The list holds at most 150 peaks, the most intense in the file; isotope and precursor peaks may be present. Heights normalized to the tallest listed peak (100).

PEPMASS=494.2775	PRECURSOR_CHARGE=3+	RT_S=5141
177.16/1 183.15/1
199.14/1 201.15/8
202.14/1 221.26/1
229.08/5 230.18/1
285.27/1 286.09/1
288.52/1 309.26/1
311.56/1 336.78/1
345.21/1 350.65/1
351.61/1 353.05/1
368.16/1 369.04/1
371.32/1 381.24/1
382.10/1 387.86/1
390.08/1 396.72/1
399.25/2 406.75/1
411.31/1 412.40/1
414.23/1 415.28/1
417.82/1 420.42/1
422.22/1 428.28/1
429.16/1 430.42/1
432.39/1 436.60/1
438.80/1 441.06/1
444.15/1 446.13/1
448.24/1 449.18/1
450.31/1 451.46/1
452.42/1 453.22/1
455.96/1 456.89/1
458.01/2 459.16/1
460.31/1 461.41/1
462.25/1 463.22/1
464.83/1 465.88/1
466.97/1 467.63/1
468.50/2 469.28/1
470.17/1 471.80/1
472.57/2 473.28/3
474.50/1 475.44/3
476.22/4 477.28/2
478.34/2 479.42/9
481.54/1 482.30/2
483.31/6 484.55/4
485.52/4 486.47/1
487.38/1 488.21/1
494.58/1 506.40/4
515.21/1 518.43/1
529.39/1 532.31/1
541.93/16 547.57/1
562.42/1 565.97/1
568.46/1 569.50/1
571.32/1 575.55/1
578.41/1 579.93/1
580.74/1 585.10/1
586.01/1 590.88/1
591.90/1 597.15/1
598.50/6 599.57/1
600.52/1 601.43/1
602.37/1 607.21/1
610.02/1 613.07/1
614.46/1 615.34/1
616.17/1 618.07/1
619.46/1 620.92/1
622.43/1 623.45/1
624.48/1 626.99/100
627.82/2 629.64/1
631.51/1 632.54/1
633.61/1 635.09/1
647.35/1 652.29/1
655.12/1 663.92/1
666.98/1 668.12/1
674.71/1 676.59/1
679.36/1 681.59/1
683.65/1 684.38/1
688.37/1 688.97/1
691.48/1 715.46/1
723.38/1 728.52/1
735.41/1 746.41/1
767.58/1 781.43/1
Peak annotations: 506.40 y8 2+, 541.93 y9 2+, 598.50 y10 2+, 626.99 y11 2+, 229.08 b2, 399.25 b4, 201.15 a2
ID: DLGLAFEIPAH[Carbamidomethyl]IK
Confidence in the match: 35%
Also possible: -
Measured neutral mass: 1479.811 Da

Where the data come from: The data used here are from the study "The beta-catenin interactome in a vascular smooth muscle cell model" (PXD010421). In terms of species, the sample is from Rattus norvegicus. Sample conditions: strain: A10 (ATCC CRL-1476); material: aortic vascular smooth muscle cells; medium: high glucose DMEM with 10% fetal bovine serum; treatment: anti-beta-catenin antibody pull-down; extract: immunoprecipitate eluate. Digestion enzyme: trypsin. MS/MS on LTQ Orbitrap Elite, fragmentation by CID. MS2 resolution: low (0.5 m/z tolerance).